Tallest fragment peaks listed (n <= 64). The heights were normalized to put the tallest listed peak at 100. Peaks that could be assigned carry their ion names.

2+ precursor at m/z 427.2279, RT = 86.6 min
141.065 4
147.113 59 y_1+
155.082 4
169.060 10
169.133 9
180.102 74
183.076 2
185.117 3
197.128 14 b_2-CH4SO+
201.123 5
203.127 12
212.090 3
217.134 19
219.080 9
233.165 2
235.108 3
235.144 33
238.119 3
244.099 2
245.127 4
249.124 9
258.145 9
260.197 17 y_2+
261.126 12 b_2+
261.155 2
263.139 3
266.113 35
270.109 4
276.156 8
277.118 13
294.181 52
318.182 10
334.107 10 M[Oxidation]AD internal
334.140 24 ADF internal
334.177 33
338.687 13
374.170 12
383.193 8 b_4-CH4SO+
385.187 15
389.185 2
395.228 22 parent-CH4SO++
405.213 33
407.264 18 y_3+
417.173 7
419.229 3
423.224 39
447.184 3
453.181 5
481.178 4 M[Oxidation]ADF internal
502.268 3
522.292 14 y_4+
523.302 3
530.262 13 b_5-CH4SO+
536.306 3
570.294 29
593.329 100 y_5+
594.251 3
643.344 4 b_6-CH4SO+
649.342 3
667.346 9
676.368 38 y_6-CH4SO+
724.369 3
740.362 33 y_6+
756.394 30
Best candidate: LM[Oxidation]ADFLK
Reliability: 99%
Calculated monoisotopic mass: 852.4415 Da
Explained intensity: 40%
Bonds covered: 6 of 6

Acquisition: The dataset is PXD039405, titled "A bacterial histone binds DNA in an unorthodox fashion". Experimental condition: organism: Bdellovibrio bacteriovorus; material: cells; extract: whole cell extract; method: Q Exactive, HCD, 120 min gradient. Digestion enzyme: trypsin. Fragmentation by HCD.